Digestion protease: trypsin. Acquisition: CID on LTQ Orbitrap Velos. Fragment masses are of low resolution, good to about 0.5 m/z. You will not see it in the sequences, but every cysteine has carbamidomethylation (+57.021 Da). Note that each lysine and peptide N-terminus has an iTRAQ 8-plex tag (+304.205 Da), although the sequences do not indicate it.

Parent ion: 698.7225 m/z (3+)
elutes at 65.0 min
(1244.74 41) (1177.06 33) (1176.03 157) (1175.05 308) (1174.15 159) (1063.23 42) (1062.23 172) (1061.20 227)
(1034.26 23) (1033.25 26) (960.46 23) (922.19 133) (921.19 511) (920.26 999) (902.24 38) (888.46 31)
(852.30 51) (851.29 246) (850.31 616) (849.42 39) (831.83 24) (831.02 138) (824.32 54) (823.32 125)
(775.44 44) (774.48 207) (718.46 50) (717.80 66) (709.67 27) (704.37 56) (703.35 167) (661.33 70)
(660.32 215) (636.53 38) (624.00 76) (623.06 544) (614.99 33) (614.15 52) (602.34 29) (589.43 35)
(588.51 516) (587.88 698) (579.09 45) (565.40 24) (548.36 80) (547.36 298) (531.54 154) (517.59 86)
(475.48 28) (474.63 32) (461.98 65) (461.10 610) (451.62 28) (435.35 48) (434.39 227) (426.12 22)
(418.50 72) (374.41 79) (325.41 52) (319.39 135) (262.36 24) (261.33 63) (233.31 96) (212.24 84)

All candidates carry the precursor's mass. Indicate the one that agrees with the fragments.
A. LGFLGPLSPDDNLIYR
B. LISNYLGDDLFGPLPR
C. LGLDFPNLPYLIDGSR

Selected: C, LGLDFPNLPYLIDGSR. Matched ions (b and y): 3 for A, 2 for B and 19 for C.

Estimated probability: 99%
What each peak is:
* 920.26 = y8
* 587.88 = b8 2+
* 850.31 = b5
* 461.10 = y8 2+
* 623.06 = y11 2+
* 921.19 = y8 iso1
* 547.36 = y5
* 851.29 = b5 iso1
* 434.39 = y4
* 660.32 = y6
* 774.48 = b11 2+
* 703.35 = b4
* 531.54 = b7 2+
* 831.02 = b12 2+
* 319.39 = y3
* 823.32 = y7
* 517.59 = y9 2+
* 548.36 = y5 iso1
* 661.33 = y6 iso1
* 704.37 = b4 iso1
* 824.32 = y7 iso1
* 435.35 = y4 iso1
* 1244.74 = y11
* 636.53 = b9 2+
* 888.46 = b13 2+
* 960.46 = b15 2+